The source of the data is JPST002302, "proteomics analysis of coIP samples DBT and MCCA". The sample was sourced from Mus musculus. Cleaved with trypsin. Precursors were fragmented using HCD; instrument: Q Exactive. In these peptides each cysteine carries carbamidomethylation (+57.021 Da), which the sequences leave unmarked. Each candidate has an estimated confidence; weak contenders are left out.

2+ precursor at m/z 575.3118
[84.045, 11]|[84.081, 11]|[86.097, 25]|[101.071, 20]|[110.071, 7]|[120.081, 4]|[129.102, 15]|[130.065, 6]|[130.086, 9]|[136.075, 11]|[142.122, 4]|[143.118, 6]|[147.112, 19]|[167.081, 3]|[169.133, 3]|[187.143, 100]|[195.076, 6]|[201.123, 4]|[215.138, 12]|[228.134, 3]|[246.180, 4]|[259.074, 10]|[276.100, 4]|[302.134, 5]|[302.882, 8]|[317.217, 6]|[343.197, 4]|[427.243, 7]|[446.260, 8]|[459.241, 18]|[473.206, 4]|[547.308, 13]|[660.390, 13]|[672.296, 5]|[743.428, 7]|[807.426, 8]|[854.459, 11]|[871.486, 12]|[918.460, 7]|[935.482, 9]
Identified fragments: 84.045 imm E-H2O; 84.081 imm K-NH3; 86.097 imm L/I; 101.071 imm Q; 129.102 y1-H2O; 130.086 y1-NH3; 147.112 y1; 187.143 a2; 215.138 b2; 246.180 y2; 276.100 internal QM[Oxidation]; 302.134 internal TEA; 317.217 y3; 343.197 b3; 446.260 y4; 459.241 y8-H2O²⁺; 473.206 b4-NH3; 547.308 y5; 660.390 y6; 743.428 y7-CH4SO; 807.426 y7; 871.486 y8-CH4SO; 918.460 y8-NH3; 935.482 y8
Call: TIQM[Oxidation]LTEAVK
Estimated confidence: 0.99
Next best: nothing close
Elemental formula: C49H88N12O17S
Precursor mass error: -1.8 ppm
Bond coverage: 8 of 9
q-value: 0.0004
Order not shown by the fragments: T1-I2